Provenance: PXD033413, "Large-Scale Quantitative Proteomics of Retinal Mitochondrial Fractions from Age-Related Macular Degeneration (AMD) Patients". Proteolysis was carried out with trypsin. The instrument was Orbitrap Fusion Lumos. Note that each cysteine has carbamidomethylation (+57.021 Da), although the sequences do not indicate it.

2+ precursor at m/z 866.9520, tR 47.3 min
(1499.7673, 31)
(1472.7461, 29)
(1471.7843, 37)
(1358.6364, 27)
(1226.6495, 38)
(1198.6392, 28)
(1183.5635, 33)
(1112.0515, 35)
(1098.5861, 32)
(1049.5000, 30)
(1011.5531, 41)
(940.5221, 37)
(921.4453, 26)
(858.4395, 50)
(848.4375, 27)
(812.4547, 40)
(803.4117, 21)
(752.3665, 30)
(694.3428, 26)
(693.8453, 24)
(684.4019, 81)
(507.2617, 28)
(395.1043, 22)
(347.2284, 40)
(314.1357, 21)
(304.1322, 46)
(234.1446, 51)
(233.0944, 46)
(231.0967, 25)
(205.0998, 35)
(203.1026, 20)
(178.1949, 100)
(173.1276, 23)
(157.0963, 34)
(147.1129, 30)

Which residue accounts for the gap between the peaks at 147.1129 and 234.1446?
The observed gap, 87.0317, agrees with the residue mass of serine (S), 87.0320.

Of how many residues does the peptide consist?
Peptide length = 15 residues.

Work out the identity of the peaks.
y1 +K 147.1129 | y2 +S 234.1446 | y3 +L 347.2284 | y4 +C 507.2617 | y8 921.4453 | y9 +Q 1049.5000 | b6 684.4019 | b7 +Q 812.4547 | b8 +Q 940.5221 | b9 +A 1011.5531 | b10 +S 1098.5861 | b11 +Q 1226.6495 | b12(2+) +C 693.8453 | b13 +L 1499.7673 | y13-NH3 1472.7461 | precursor-NH3(2+) 858.4395 | b12(2+) 13C 694.3428

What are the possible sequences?
SRDLLVQQASQCLSK - 99%

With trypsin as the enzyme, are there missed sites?
Cleavage was missed after R2, for a total of 1.

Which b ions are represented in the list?
b6, b7, b8, b9, b10, b11, b12 and b13.

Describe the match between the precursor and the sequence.
That is an error of -2.5 ppm, since the calculated m/z is 866.9542.

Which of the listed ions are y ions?
y1, y2, y3, y4, y8 and y9.